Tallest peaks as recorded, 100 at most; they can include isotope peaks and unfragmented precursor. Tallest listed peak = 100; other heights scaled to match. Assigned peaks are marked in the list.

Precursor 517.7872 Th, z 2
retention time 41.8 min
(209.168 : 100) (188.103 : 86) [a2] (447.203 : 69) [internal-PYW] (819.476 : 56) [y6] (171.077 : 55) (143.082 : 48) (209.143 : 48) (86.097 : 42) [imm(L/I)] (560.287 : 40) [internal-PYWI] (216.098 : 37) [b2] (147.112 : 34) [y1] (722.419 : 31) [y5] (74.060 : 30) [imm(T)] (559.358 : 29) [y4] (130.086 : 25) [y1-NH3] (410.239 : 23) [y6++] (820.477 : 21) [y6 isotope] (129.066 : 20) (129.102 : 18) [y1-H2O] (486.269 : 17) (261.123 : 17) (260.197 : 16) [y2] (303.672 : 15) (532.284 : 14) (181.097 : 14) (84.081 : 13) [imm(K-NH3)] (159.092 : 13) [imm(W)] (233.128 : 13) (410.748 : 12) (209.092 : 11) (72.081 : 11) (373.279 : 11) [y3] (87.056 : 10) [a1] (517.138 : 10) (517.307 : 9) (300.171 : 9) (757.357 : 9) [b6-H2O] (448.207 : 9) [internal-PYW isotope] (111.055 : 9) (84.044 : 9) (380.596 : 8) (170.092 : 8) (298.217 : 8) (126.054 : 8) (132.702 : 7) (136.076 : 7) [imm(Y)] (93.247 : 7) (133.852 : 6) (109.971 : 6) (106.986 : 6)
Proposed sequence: NTPYWIIK, probability 99%
PTMs: none
Error: +0.2 ppm
From protein: Cysteine protease (DDB_G0291191, Q54F16)
Protein positions: 308-315
Organism: Dictyostelium discoideum
Measured neutral mass: 1033.560 Da
Order taken from the database: N1-T2

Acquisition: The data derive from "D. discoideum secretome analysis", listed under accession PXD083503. Organism: Dictyostelium discoideum. Sample details: material: culture supernatant (secretome); treatment: starvation; time: 6 h; medium: phosphate buffer-sorbitol with 100 µM CaCl2. Proteolysis was carried out with trypsin. For these measurements the instrument was Q Exactive.